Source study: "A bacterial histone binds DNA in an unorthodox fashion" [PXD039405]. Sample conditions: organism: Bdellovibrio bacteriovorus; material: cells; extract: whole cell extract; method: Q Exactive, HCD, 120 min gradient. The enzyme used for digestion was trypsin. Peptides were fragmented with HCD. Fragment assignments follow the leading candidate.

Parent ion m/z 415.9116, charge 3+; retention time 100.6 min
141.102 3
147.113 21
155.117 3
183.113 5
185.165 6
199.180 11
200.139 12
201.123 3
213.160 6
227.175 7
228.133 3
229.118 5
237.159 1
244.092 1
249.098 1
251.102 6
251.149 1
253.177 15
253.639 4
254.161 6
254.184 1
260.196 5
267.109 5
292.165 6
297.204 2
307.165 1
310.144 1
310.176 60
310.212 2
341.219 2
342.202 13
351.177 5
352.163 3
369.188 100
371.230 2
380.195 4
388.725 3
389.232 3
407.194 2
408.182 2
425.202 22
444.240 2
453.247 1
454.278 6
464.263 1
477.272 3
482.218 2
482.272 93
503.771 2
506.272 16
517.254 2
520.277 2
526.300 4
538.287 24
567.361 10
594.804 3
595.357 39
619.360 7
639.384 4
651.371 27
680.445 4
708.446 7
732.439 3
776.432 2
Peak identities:
| m/z | ion |
|---|---|
| 147.113 | y1 |
| 310.176 | y2 |
| 425.202 | y3 |
| 538.287 | y4 |
| 651.371 | y5 |
| 254.161 | b2 |
| 369.188 | b3 |
| 482.272 | b4 |
| 595.357 | b5 |
| 708.446 | b6 |
| 292.165 | y2-H2O |
| 407.194 | y3-H2O |
| 520.277 | y4-H2O |
| 351.177 | b3-H2O |
| 352.163 | b3-NH3 |
| 464.263 | b4-H2O |
| 454.278 | a4 |
| 567.361 | a5 |
| 680.445 | a6 |
| 199.180 | int(LI-CO) |
| 201.123 | int(DL-CO) |
| 227.175 | int(LI) |
| 229.118 | int(DL) |
| 342.202 | int(DLI) |
Ranked matches:
1) RPDLILLDYK, 99%
Mods: none | Calculated monoisotopic mass: 1244.7129 Da | Explained intensity: 76% | Cleavages seen: 8 of 9 | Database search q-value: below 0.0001 | Observed mass: 1244.713 Da | Stretches of unproven order: R1-P2